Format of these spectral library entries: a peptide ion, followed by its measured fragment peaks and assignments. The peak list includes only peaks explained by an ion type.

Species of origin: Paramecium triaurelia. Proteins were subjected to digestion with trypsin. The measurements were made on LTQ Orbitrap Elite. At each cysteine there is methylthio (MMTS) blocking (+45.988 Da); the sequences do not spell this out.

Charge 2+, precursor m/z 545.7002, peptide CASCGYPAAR
(122.009 : 8.4) a1
(136.075 : 7.9) imm(Y)
(175.118 : 7.4) y1
(193.046 : 57.6) a2
(209.041 : 10.6) int(SC-CO)
(221.041 : 48.7) b2
(237.036 : 5.1) int(SC)
(240.133 : 1.4) int(PAA)
(246.156 : 1.9) y2
(276.046 : 1.9) int(SCG-H2O)
(280.078 : 2.0) a3
(290.062 : 13.4) b3-H2O
(294.057 : 8.0) int(SCG)
(308.073 : 15.4) b3
(397.219 : 11.4) y4-NH3
(414.245 : 96.5) y4
(577.309 : 21.1) y5
(634.330 : 82.2) y6
(783.328 : 56.4) y7
(852.348 : 4.6) y8-H2O
(870.360 : 100.0) y8
(941.396 : 7.9) y9
Est. probability: 99%

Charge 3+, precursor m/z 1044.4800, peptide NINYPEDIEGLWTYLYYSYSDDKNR
(136.076 : 8.4) imm(Y)
(159.092 : 2.4) imm(W)
(175.120 : 2.1) y1
(200.140 : 55.2) a2
(211.108 : 2.4) b2-NH3
(228.135 : 54.0) b2
(250.119 : 19.3) int(NY-CO)
(278.114 : 6.9) int(NY)
(289.163 : 2.1) y2
(314.183 : 2.6) a3
(325.151 : 5.7) b3-NH3
(417.256 : 6.2) y3
(455.215 : 5.5) int(PEDI)
(477.247 : 6.6) a4
(488.216 : 1.8) b4-NH3
(505.243 : 17.5) b4
(532.286 : 4.9) y4
(584.259 : 6.6) int(PEDIE)
(641.280 : 3.2) int(PEDIEG)
(647.314 : 1.9) y5
(655.788 : 2.6) y10++
(712.334 : 1.8) y11++
(734.344 : 5.5) y6
(793.867 : 1.9) y12++
(844.394 : 2.5) y13++
(897.409 : 5.4) y7
(930.757 : 4.1) y22+++
(937.426 : 5.2) y14++
(984.441 : 12.7) y8
(1087.000 : 9.8) y17++
(1143.542 : 8.2) y18++
(1147.505 : 15.3) y9
(1201.053 : 8.5) y19++
(1265.577 : 7.0) y20++
(1305.095 : 7.9) y21-H2O++
(1310.569 : 16.0) y10
(1314.104 : 100.0) y21++
(1386.624 : 2.3) y22-H2O++
(1395.634 : 16.0) y22++
(1423.651 : 9.5) y11
(1444.147 : 4.1) y23-NH3++
(1452.658 : 16.5) y23++
(1586.714 : 6.8) y12
(1687.761 : 7.9) y13
(1873.840 : 4.2) y14
Est. probability: 99%

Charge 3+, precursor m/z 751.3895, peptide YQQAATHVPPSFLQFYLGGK
(110.072 : 2.2) imm(H)
(120.080 : 3.4) imm(F)
(129.101 : 1.8) y1-H2O
(136.075 : 28.6) imm(Y)
(147.113 : 1.3) y1
(185.093 : 1.3) int(PS)
(204.133 : 2.5) y2
(237.136 : 1.2) int(HV)
(239.113 : 1.8) int(TH)
(261.155 : 9.5) y3
(264.134 : 2.9) a2
(275.102 : 7.0) b2-NH3
(292.128 : 28.2) b2
(310.150 : 3.1) int(ATH)
(338.182 : 2.6) int(THV)
(374.239 : 5.2) y4
(381.186 : 3.8) int(AATH)
(392.173 : 2.6) b7-NH3++
(400.686 : 9.4) b7++
(409.218 : 3.0) int(ATHV)
(420.186 : 4.5) b3
(450.221 : 3.3) b8++
(537.302 : 6.2) y5
(628.838 : 9.1) y11++
(677.364 : 100.0) y12++
(684.372 : 10.5) y6
(782.355 : 4.1) b7-H2O
(800.369 : 11.7) b7
(812.430 : 11.7) y7
(871.442 : 5.3) a8
(882.413 : 4.8) b8-NH3
(899.438 : 20.9) b8
(916.988 : 7.5) y17++
(925.513 : 7.4) y8
(981.016 : 20.2) y18++
(1036.533 : 6.7) y19-NH3++
(1072.576 : 3.9) y9
(1159.617 : 7.0) y10
(1256.668 : 15.2) y11
(1353.721 : 73.8) y12
(1452.788 : 3.6) y13
Est. probability: 99%

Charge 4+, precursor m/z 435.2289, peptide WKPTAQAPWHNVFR
(101.070 : 5.3) imm(Q)
(110.071 : 8.3) imm(H)
(159.090 : 25.1) imm(W)
(175.118 : 6.2) y1
(200.102 : 5.3) int(AQ)
(256.144 : 13.8) int(PW-CO)
(284.137 : 10.5) int(PW)
(292.663 : 8.7) b5++
(298.155 : 16.9) b2-NH3
(315.181 : 4.2) b2
(319.167 : 21.4) y7+++
(322.186 : 9.3) y2
(336.682 : 28.7) y5++
(348.178 : 8.1) b6-NH3++
(398.205 : 8.5) int(PTAQ)
(429.721 : 24.7) y6++
(469.238 : 10.2) int(PTAQA)
(475.244 : 9.3) y12+++
(478.247 : 100.0) y7++
(496.254 : 4.7) b4-NH3
(513.767 : 37.8) y8++
(517.943 : 14.1) y13+++
(535.298 : 41.4) y4
(567.292 : 4.6) b5-NH3
(569.284 : 37.5) y9-NH3++
(577.795 : 3.8) y9++
(584.320 : 5.3) b5
(613.314 : 11.0) y10++
(655.328 : 5.9) y5-NH3
(663.837 : 7.9) y11++
(672.357 : 58.1) y5
(695.348 : 3.2) b6-NH3
(703.854 : 4.5) y12-NH3++
(858.437 : 24.7) y6
(955.489 : 27.2) y7
(1026.530 : 5.3) y8
Est. probability: 99%

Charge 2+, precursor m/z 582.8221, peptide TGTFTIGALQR
(120.081 : 53.8) imm(F)
(175.119 : 7.0) y1
(303.178 : 6.0) y2
(350.172 : 4.2) int(TFT)
(389.182 : 11.9) b4-H2O
(416.263 : 8.3) y3
(453.261 : 3.9) y8++
(490.233 : 14.3) b5-H2O
(494.782 : 14.2) y9-H2O++
(508.242 : 4.7) b5
(544.321 : 100.0) y5
(573.820 : 9.7) prec-H2O++
(657.404 : 63.5) y6
(758.453 : 92.0) y7
(905.522 : 42.3) y8
Est. probability: 99%